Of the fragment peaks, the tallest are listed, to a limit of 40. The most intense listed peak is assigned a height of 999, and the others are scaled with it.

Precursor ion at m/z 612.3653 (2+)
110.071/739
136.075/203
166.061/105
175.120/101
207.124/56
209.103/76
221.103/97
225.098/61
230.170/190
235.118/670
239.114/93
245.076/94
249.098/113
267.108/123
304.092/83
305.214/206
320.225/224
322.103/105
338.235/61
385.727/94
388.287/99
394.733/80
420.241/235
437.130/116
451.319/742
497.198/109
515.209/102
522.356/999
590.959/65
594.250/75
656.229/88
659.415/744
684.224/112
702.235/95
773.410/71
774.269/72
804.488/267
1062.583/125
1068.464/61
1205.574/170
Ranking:
1) [TMTpro]-DGAPGAK[TMTpro]	90%
Modifications: a TMTpro tag on the N-terminus and a TMTpro tag on K7
Molecular formula: C41[13C]14H92N10[15N]4O16
Calculated mass: 1222.7167 Da
Precursor mass error: -0.5 ppm
Intensity explained: 32%
Bond coverage: 3 of 6
Observed mass: 1222.716 Da
Order taken from the database: G2-G5
Ions assigned: 305.214 (whole tag), 420.241 (b1), 451.319 (y1), 522.356 (y2), 773.410 (b6), 804.488 (y6)

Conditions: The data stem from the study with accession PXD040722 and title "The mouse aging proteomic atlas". Sample from Mus musculus. The sample: strain: C57BL/6J; genotype: wild type; mixed in run: ages 6, 15, 24 and 30 months. Digest: trypsin. Tandem mass spectra were obtained on Orbitrap Fusion Lumos.